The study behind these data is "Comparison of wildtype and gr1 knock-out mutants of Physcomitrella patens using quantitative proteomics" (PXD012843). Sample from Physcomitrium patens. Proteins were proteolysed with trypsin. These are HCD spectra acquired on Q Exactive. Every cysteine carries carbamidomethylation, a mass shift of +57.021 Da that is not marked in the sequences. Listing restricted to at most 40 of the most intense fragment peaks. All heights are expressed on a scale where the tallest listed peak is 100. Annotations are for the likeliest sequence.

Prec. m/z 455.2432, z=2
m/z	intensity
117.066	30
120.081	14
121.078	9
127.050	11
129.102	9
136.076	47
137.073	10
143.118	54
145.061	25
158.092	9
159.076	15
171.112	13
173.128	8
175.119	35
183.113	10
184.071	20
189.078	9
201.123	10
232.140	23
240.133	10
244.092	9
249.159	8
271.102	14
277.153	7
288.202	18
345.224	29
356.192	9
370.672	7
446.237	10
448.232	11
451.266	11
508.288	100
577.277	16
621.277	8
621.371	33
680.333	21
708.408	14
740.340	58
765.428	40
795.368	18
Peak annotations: y1 +R = 175.119, y2 +G = 232.140, y3 +L = 345.224, y4 +Y = 508.288, y5 +I = 621.371, y6 +S = 708.408, y7 +G = 765.428, b2 +GS = 145.061, y1-NH3 = 158.092, b2-H2O = 127.050, b3-H2O = 184.071, b4-H2O = 271.102, a2 = 117.066, precursor-H2O^2+ = 446.237, int. LG-CO = 143.118, int. LG = 171.112, int. SI-CO = 173.128, int. SI-H2O = 183.113, int. SI = 201.123, int. IY-CO = 249.159, int. IY = 277.153, Imm-Y = 136.076
Top hit: GSGSIYLGR (confidence 99%)
Molecular formula: C39H64N12O13; Precursor error: +0.3 ppm; Explained intensity: 68%; Order not fixed by the main ion series: G1-S2